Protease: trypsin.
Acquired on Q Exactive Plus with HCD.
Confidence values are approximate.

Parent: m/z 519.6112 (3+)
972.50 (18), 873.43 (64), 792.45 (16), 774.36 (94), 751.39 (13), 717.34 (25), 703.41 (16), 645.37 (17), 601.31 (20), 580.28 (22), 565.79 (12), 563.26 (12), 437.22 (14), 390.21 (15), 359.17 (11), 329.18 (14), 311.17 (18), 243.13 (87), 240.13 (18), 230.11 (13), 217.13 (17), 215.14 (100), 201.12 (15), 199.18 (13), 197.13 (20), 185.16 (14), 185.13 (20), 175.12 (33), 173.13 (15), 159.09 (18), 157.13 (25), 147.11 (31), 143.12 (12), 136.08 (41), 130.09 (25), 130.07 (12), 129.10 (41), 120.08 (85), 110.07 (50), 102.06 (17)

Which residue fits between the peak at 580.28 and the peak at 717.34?
The spacing comes out at 137.06. That corresponds to histidine (H), residue mass 137.06.

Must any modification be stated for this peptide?
Yes, modified as follows: oxidation to kynurenine on W11.

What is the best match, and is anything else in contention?
- LEIAGTVVGHW(+3.99)AGSR (prob. 0.90)

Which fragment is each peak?
102.06 is immonium E, 110.07 is immonium H, 157.13 is internal IA-CO, 159.09 is immonium W, 173.13 is internal TV-CO, 175.12 is y1, 185.13 is internal IA, 201.12 is internal TV, 215.14 is a2, 230.11 is internal AGT, 243.13 is b2, 329.18 is internal AGTV, 359.17 is y6++, 390.21 is y4, 437.22 is y8++, 563.26 is y5-NH3, 565.79 is y11++, 580.28 is y5, 601.31 is y12++, 717.34 is y6, 774.36 is y7, 873.43 is y8, 972.50 is y9